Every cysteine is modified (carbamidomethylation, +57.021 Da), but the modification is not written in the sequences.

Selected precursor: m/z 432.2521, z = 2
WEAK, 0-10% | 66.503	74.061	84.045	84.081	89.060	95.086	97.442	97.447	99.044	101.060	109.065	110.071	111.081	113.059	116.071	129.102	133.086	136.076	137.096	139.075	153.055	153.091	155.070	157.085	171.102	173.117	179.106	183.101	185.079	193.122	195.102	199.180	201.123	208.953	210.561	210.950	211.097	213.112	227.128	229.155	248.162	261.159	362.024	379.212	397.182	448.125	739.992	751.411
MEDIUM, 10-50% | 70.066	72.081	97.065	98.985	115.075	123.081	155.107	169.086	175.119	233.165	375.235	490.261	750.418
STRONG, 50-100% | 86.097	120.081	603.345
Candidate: LFLDSLR [near certain, 98%]
Precursor error: -1.9 ppm
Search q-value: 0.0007
Residues whose order the peaks leave open: S5-L6
Fragment ions: 86.10 is imm(L/I), 120.08 is imm(F), 175.12 is y1, 201.12 is int(SL), 233.17 is a2, 261.16 is b2, 375.24 is y3, 490.26 is y4, 603.35 is y5, 750.42 is y6

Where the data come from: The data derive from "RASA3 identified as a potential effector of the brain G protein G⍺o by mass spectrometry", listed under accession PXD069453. The sample was prepared from Mus musculus. Experimental condition: material: whole brain lysate immunoprecipitate; treatment: anti-Gαo IP, GTPγS; dose: 100 µM nucleotide; extract: gel plug in-gel tryptic digest. Proteins were cut into peptides with trypsin. Tandem mass spectra were obtained on Q Exactive Plus by means of HCD fragmentation.